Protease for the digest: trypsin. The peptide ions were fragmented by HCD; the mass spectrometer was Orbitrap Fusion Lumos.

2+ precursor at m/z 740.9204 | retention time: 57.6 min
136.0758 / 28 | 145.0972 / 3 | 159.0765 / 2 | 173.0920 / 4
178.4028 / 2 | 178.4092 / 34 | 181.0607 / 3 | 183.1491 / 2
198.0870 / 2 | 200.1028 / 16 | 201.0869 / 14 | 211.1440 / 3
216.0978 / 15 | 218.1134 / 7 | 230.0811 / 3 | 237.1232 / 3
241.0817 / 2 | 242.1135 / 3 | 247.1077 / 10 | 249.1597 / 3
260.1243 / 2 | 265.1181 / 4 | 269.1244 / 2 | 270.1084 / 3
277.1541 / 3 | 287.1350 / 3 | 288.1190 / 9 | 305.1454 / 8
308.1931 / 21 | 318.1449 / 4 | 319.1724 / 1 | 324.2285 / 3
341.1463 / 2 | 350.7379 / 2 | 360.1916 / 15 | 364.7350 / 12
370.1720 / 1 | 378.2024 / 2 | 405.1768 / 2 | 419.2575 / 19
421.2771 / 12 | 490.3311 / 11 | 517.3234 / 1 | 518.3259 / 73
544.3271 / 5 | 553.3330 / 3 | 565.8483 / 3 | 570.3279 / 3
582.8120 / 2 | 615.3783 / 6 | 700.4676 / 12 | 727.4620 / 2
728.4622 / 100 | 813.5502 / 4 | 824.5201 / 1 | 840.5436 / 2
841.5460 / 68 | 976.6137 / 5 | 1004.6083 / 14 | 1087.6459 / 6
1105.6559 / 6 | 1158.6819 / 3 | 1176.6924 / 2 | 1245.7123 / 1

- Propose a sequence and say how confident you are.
  [TMTpro]-NVPILYTASQA, secure

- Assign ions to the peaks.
  y2 218.1134 | y3 305.1454 | b1 419.2575 | b2 518.3259 | b3 615.3783 | b4 728.4622 | b5 841.5460 | b6 1004.6083 | b7 1105.6559 | b8 1176.6924 | y2-H2O 200.1028 | y2-NH3 201.0869 | y3-H2O 287.1350 | y3-NH3 288.1190 | b5-NH3 824.5201 | b7-H2O 1087.6459 | b8-H2O 1158.6819 | b9-H2O 1245.7123 | a2 490.3311 | a4 700.4676 | a5 813.5502 | a6 976.6137 | int TA-CO 145.0972 | int AS 159.0765 | int TA 173.0920 | int PI-CO 183.1491 | int SQ-H2O 198.0870 | int PI 211.1440 | int SQ 216.0978 | int YT-CO 237.1232 | int TAS-H2O 242.1135 | int YT-H2O 247.1077 | int LY-CO 249.1597 | int TAS 260.1243 | int YT 265.1181 | int LY 277.1541 | int PIL 324.2285 | int LYT-H2O 360.1916 | int LYT 378.2024 | imm Y 136.0758

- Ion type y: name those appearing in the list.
  y2 and y3.

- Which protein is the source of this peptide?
  Catenin alpha-1 (CTNNA1, P35221), residues 217 to 227.

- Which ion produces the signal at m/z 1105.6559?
  mz=1105.6559; ion=b7; description=the first 7 residues (NVPILYT), charge 1+